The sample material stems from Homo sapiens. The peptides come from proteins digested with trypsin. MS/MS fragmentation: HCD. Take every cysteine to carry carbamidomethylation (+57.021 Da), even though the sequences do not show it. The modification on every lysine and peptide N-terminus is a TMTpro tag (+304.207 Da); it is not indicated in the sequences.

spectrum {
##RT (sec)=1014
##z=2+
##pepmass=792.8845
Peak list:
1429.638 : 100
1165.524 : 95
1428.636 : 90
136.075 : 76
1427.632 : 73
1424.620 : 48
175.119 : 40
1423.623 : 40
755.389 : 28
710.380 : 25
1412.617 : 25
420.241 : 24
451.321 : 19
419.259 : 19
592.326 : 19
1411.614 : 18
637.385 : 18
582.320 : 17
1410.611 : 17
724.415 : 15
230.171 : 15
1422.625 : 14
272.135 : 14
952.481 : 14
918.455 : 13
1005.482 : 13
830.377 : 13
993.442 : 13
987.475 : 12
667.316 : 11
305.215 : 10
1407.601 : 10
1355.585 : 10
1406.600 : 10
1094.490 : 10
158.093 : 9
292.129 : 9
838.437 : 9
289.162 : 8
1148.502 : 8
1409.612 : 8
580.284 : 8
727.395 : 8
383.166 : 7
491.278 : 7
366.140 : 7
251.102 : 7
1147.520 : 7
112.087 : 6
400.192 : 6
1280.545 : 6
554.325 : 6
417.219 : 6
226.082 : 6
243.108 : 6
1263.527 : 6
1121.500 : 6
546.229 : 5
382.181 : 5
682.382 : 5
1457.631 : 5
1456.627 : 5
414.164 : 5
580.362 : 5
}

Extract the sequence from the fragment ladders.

The neutral mass calculated from the precursor m/z 792.8845 and charge 2+ is 1583.754 Da.

Start at 19.018 (water plus a proton) and follow the y series from the C-terminus:
y1 175.119: +156.101 = R
y2 289.162: +114.043 = N
y3 417.219: +128.057 = Q
y4 580.284: +163.065 = Y
y5 667.316: +87.032 = S
y6 830.377: +163.061 = Y
y7 993.442: +163.065 = Y
y8 1094.490: +101.048 = T
y9 1165.524: +71.034 = A
How far from the last y ion to MH+? 419.24 = D with the terminal +304.21

b series read N-terminus first; origin at a proton (1.007):
b1 420.241: +419.234 = D with the terminal +304.21
b2 491.278: +71.037 = A
b3 592.326: +101.048 = T
b4 755.389: +163.063 = Y
b5 918.455: +163.066 = Y
b6 1005.482: +87.027 = S

Calculated mass 1583.754 Da; matched peptide DATYYSYQNR.

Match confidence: 99%
Explained peaks:
175.119	y(1)
289.162	y(2)
417.219	y(3)
580.284	y(4)
667.316	y(5)
830.377	y(6)
993.442	y(7)
1094.490	y(8)
1165.524	y(9)
420.241	b(1)
491.278	b(2)
592.326	b(3)
755.389	b(4)
918.455	b(5)
1005.482	b(6)
158.093	y(1)-NH3
272.135	y(2)-NH3
400.192	y(3)-NH3
1147.520	y(9)-H2O
1148.502	y(9)-NH3
987.475	b(6)-H2O
727.395	a(4)
414.164	int. YYS
112.087	Imm-R-NH3
136.075	Imm-Y
305.215	whole tag